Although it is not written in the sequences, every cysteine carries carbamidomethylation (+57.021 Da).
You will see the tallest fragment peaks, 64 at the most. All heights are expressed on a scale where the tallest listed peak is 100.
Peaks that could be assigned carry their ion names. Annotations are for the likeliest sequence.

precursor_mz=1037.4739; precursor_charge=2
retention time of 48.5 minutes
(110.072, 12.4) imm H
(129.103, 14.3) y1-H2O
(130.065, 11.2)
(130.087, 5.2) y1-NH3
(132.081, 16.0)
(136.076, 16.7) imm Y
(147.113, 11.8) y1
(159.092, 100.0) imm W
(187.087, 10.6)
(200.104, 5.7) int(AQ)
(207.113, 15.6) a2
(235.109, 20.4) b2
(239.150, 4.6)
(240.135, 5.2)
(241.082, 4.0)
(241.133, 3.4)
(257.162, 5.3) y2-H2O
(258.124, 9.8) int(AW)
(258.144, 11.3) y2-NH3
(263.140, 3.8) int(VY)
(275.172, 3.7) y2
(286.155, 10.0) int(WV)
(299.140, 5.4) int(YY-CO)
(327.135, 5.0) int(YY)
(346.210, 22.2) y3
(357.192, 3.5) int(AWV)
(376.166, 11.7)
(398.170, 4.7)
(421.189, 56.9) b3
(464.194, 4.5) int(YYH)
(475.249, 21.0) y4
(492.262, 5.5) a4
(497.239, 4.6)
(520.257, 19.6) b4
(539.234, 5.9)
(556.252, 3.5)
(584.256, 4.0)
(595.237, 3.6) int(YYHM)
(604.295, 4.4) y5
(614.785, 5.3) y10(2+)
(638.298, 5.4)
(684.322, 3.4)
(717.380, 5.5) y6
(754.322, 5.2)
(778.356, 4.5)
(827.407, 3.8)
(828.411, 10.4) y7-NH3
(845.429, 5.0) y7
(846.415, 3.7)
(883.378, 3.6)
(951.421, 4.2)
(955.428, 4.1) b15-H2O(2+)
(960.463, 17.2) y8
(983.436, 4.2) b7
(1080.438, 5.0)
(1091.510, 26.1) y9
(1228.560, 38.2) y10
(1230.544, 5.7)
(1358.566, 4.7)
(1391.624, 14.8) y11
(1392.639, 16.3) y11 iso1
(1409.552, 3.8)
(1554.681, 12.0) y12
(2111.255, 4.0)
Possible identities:
* YAWVYYHMDQLEEAQK [99%]
PTMs: none
Calculated mass: 2072.9302 Da
Error: +1.5 ppm
Matched intensity: 79%
Backbone bonds with an ion: 14 of 15
Precursor neutral mass: 2072.933 Da
Residues the ladder does not order: Y1-A2

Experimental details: Material from Homo sapiens was analysed. These are HCD spectra.